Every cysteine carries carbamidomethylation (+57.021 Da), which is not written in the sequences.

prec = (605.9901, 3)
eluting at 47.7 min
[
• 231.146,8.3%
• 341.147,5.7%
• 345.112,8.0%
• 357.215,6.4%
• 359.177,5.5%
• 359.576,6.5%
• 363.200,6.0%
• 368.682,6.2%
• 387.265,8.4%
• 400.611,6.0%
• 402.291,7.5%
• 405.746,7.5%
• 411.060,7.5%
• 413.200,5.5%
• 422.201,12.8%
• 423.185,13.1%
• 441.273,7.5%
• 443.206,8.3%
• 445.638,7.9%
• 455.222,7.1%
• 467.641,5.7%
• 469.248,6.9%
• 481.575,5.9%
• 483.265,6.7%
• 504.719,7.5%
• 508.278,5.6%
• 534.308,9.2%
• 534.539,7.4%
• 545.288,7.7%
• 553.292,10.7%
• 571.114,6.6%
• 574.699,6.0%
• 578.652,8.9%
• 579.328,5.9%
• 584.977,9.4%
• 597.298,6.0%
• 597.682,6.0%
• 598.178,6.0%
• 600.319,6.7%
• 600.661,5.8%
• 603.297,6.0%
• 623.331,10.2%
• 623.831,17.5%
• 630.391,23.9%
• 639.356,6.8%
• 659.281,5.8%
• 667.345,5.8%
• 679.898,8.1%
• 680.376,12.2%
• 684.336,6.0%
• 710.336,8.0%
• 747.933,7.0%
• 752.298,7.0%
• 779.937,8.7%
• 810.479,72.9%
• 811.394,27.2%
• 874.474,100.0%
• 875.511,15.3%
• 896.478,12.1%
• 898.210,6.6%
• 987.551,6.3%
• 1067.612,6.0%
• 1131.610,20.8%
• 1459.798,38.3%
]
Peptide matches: {"QEVTLNSGIPM(+15.99)KDLVR": "99%"}
Mods: oxidation on M11
Monoisotopic mass: 1814.9560 Da
Precursor mass error: -4.2 ppm
Matched intensity: 48%
Bonds covered: 8 of 15
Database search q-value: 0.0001
Observed mass: 1814.948 Da
Residues the ladder does not order: Q1-E2, T4-L5, S7-G8, P10-M11, K12-D13, L14-R16
Annotated peaks: 874.474 -> y7, 810.479 -> y7-CH4SO, 1459.798 -> y13, 811.394 -> b8-H2O, 630.391 -> y5, 1131.610 -> y10, 553.292 -> b5-H2O, 623.331 -> y11(2+), 779.937 -> y14(2+), 387.265 -> y3, 747.933 -> y14-CH4SO(2+), 600.319 -> prec-NH3(3+), 987.551 -> y8, 1067.612 -> y10-CH4SO, 667.345 -> b6-H2O

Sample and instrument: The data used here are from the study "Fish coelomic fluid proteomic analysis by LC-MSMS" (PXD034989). Digestion enzyme: trypsin. The spectra were recorded on timsTOF Pro.